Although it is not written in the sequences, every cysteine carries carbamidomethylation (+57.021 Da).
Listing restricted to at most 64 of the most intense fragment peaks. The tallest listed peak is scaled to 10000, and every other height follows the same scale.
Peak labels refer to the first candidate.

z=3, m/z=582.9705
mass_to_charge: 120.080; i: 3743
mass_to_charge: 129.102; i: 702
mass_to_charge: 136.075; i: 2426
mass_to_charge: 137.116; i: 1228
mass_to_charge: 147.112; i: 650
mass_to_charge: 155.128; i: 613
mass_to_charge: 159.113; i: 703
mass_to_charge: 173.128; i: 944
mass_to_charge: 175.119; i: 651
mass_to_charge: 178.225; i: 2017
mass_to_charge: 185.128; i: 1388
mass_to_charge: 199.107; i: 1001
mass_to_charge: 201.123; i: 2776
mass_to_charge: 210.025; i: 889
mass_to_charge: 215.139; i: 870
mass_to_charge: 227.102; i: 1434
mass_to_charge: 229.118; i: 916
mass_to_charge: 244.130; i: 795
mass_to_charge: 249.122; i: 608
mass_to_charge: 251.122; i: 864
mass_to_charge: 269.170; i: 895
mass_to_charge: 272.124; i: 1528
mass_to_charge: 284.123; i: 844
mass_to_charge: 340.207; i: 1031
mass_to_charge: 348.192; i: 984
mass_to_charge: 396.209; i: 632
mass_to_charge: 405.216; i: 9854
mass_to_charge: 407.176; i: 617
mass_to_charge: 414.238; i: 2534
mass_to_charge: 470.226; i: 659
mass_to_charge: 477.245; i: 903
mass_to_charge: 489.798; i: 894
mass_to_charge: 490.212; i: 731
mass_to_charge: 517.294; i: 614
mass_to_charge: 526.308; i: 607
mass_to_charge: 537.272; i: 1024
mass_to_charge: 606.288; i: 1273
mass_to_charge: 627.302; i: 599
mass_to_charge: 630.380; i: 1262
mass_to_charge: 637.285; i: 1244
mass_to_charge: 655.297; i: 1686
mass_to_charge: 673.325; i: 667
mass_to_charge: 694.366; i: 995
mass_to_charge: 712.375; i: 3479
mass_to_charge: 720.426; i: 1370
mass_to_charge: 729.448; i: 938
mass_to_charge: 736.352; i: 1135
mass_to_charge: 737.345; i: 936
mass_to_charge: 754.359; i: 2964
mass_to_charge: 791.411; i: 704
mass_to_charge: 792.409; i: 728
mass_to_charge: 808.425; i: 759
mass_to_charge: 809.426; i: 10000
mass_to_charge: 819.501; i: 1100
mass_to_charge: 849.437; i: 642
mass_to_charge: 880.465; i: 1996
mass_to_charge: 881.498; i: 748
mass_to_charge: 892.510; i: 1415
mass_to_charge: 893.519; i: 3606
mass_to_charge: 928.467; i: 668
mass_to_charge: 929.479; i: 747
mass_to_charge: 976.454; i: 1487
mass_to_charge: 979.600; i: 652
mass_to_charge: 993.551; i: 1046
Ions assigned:
155.128: y1
269.170: y2
340.207: y3
526.308: y5
712.375: y7
809.426: y8
405.216: y8^2
880.465: y9
993.551: y10
407.176: b3
655.297: b5
754.359: b6
137.116: y1-H2O
694.366: y7-H2O
791.411: y8-H2O
792.409: y8-NH3
396.209: y8-H2O^2
490.212: b4-H2O
637.285: b5-H2O
736.352: b6-H2O
849.437: b7-H2O
251.122: a2
627.302: a5
185.128: LA internal
199.107: PE-CO internal
227.102: PE internal
244.130: GSV internal
249.122: TF internal
284.123: PEG internal
348.192: TFV internal
470.226: PEGSV internal
120.080: imm(F)
Call: FMQTFVLAPEGSVANK(+8)
Certainty: 99%
Modified residues: a heavy SILAC label on K16
Calculated monoisotopic mass: 1745.8902 Da
Mass error: -0.3 ppm
Explained intensity: 59%
Bonds covered: 10 of 15
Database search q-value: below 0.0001
Taxon: Homo sapiens
Order taken from the database: F1-Q3, T4-F5, E10-G11, S12-V13

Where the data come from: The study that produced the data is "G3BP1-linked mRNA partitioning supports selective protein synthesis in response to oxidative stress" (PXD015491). Source species: Homo sapiens. Recorded for this sample: strain: PC-3; material: cells; extract: streptavidin pull-down of APEX-biotinylated proteins; silac mix: light empty-vector APEX control and heavy APEX-G3BP1. Proteins were digested with trypsin. For these measurements the instrument was Orbitrap Fusion Lumos and fragmentation was done by HCD.